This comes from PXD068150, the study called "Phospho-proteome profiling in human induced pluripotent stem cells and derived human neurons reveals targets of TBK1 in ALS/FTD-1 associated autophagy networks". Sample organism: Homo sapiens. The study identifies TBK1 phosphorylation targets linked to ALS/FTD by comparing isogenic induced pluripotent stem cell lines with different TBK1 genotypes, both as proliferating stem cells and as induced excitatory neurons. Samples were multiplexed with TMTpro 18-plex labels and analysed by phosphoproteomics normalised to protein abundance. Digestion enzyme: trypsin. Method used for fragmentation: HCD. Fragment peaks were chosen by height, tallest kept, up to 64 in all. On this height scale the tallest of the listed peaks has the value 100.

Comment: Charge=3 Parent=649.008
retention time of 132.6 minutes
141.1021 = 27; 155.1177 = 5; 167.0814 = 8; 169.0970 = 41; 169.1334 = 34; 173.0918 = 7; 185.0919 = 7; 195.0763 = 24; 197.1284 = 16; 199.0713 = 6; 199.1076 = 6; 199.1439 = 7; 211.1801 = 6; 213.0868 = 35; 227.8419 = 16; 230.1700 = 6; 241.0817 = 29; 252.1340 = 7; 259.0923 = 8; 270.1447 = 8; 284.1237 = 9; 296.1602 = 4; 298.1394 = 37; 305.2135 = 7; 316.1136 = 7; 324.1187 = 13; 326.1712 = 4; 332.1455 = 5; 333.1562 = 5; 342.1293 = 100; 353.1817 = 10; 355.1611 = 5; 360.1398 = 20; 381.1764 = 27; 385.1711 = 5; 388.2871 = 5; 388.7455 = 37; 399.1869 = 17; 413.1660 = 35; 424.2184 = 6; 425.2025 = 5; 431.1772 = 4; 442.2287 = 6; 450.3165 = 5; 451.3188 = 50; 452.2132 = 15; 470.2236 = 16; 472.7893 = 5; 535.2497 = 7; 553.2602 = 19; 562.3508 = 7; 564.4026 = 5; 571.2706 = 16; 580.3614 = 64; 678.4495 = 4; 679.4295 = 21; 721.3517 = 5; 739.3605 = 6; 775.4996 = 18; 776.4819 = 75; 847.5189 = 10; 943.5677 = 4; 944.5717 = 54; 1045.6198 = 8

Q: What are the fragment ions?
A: 451.32 y1, 580.36 y2, 679.43 y3, 776.48 y4, 388.75 y4^2+, 847.52 y5, 944.57 y6, 472.79 y6^2+, 1045.62 y7, 259.09 b2, 360.14 b3, 431.18 b4, 562.35 y2-H2O, 241.08 b2-H2O, 342.13 b3-H2O, 413.17 b4-H2O, 332.15 a3, 141.10 internal AP-CO, 169.10 internal AP, 169.13 internal PV-CO, 173.09 internal TA, 197.13 internal PV, 199.11 internal TP, 252.13 internal TAP-H2O, 270.14 internal TAP, 298.14 internal PAE, 326.17 internal PVE, 399.19 internal ETAP, 470.22 internal PAETA, 571.27 internal PAETAT, 305.21 whole tag

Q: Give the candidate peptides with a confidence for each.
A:
* [+42.0106]-SETAPAETATPAPVEK[+304.2071], 0.99

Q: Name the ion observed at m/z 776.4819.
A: m/z 776.4819 corresponds to y4, i.e. the last 4 residues (PVEK), charge 1+.

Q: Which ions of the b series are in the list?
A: b2, b3 and b4.

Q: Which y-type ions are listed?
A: y1, y2, y3, y4, y5, y6 and y7.